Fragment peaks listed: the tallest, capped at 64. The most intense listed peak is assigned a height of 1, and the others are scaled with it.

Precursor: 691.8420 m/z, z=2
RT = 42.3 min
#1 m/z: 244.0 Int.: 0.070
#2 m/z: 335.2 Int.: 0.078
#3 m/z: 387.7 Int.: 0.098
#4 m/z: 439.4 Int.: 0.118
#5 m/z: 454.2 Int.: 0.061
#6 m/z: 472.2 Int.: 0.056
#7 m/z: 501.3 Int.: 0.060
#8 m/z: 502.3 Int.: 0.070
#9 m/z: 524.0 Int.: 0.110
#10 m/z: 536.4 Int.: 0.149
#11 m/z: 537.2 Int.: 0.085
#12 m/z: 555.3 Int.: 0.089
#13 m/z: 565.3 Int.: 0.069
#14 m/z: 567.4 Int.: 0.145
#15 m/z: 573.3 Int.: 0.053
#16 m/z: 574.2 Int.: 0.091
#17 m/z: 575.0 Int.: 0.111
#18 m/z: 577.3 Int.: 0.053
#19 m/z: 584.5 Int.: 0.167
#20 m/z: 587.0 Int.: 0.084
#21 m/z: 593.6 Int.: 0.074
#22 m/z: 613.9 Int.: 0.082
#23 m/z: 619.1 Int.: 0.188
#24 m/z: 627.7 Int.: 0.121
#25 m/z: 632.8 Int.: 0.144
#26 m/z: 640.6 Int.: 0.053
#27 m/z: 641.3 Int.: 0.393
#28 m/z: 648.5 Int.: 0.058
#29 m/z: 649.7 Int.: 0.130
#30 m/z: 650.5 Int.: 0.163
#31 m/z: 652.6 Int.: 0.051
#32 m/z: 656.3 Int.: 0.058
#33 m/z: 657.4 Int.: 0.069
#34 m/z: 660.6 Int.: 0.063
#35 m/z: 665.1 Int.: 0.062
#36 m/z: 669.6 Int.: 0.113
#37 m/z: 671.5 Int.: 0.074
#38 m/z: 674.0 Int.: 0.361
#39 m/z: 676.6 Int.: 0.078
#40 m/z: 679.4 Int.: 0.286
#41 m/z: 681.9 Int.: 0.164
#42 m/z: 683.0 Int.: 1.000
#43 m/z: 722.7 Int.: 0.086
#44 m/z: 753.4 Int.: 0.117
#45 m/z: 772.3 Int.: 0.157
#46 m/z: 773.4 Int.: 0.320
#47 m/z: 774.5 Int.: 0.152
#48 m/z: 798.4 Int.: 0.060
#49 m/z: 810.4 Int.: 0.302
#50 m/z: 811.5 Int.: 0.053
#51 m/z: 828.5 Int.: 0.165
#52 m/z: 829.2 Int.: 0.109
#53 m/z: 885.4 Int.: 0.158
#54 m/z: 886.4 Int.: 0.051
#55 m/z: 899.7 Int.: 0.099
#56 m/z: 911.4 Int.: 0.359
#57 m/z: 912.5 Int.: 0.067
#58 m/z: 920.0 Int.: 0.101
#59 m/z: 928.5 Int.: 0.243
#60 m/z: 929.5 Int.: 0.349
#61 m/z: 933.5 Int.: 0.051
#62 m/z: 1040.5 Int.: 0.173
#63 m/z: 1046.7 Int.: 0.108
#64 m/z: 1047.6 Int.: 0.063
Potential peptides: {"AGTLETGWQYTR": "99%"}
Modifications: none
Formula: C61H91N17O20
Calculated mass: 1381.6626 Da
Bond coverage: 7 of 11
Protein: Outer membrane protein assembly factor BamC (BAE27_00715, A0A1E7YVW8)
Protein positions: 151-162
Observed mass: 1381.669 Da
Stretches of unproven order: G2-T3, Q9-R12
Annotation:
y4: 567.4
y5: 753.4
y6: 810.4
y7: 911.4
y8: 1040.5
y9 2+: 577.3
y11 2+: 656.3
b5: 472.2
b6: 573.3
b5-H2O: 454.2
b6-H2O: 555.3
b8-H2O: 798.4
precursor-H2O 2+: 683.0
y6 M+1: 811.5
y7 M+1: 912.5

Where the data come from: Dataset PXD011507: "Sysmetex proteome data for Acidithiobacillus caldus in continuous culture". The sample under study is from Acidithiobacillus caldus. Recorded for this sample: strain: DSM 8584; genome: GCF_000175575.2; setting: axenic continuous culture, 38 °C; medium: Mackintosh basal salt medium with 5 mM potassium tetrathionate, pH 2.0. Proteins were digested with trypsin. Peptides were fragmented with CID and the spectra were recorded on LTQ Orbitrap Elite. Fragments were measured at unit resolution, so match them within 0.5 m/z.